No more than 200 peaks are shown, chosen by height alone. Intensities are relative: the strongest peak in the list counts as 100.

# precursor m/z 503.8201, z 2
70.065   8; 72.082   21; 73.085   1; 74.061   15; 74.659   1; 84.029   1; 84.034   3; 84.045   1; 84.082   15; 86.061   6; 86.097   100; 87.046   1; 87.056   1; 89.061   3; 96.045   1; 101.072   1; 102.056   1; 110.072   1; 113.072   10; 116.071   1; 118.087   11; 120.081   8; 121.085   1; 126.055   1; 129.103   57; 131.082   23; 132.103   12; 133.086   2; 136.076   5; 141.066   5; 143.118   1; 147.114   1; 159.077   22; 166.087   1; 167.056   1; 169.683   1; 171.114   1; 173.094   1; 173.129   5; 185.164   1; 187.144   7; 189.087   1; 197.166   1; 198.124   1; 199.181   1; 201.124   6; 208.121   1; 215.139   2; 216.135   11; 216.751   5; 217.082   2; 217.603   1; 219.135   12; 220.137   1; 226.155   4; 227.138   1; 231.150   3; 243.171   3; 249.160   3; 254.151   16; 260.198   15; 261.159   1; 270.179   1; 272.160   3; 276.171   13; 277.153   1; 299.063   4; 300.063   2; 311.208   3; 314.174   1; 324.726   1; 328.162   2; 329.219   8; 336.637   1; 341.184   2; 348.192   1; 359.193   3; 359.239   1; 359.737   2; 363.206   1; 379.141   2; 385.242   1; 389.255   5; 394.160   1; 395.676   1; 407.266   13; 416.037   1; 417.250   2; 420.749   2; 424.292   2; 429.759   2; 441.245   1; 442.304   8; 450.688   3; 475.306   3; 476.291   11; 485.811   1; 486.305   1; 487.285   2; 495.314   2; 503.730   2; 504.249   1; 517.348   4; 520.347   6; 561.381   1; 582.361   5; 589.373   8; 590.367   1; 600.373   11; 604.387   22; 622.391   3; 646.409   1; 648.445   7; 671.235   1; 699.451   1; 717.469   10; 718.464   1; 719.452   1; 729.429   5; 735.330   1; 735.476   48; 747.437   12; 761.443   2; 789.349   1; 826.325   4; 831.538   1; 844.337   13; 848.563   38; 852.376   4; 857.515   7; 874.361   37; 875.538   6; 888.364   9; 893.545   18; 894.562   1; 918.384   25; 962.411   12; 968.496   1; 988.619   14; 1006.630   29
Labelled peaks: 132.103: y1 | 260.198: y2 | 407.266: y3 | 520.347: y4 | 648.445: y5 | 324.726: y5++ | 735.476: y6 | 848.563: y7 | 475.306: y8++ | 159.077: b2 | 272.160: b3 | 359.193: b4 | 487.285: b5 | 600.373: b6 | 747.437: b7 | 875.538: b8 | 243.171: y2-NH3 | 389.255: y3-H2O | 717.469: y6-H2O | 359.239: y6-H2O++ | 831.538: y7-NH3 | 141.066: b2-H2O | 254.151: b3-H2O | 341.184: b4-H2O | 582.361: b6-H2O | 729.429: b7-H2O | 857.515: b8-H2O | 429.759: b8-NH3++ | 131.082: a2 | 1006.630: precursor | 173.129: int LS-CO | 187.144: int TL-CO | 198.124: int SK-H2O | 201.124: int LS | 215.139: int TL | 216.135: int SK | 261.159: int IF | 276.171: int FK | 311.208: int LSK-H2O | 329.219: int LSK | 442.304: int LSKI | 476.291: int SKIF | 517.348: int KIFK | 74.061: T immonium | 84.082: K-NH3 immonium | 86.097: L/I immonium | 120.081: F immonium | 121.085: F immonium M+1
Peptide candidates: {"GTLSKIFKL": "99%"}
Mods: none; Molecular formula: C48H83N11O12; Calculated monoisotopic mass: 1005.6223 Da; Error: +3.4 ppm; Matched intensity: 57%; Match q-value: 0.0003; Precursor neutral mass: 1005.626 Da

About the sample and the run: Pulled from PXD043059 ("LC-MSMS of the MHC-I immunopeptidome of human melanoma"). Derived from Homo sapiens. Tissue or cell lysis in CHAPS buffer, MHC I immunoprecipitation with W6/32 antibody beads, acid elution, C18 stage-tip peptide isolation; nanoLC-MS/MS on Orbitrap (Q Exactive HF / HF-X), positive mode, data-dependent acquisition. Sample conditions: extract: MHC class I immunoprecipitated peptides. Peptides analyzed as is, no protease digest.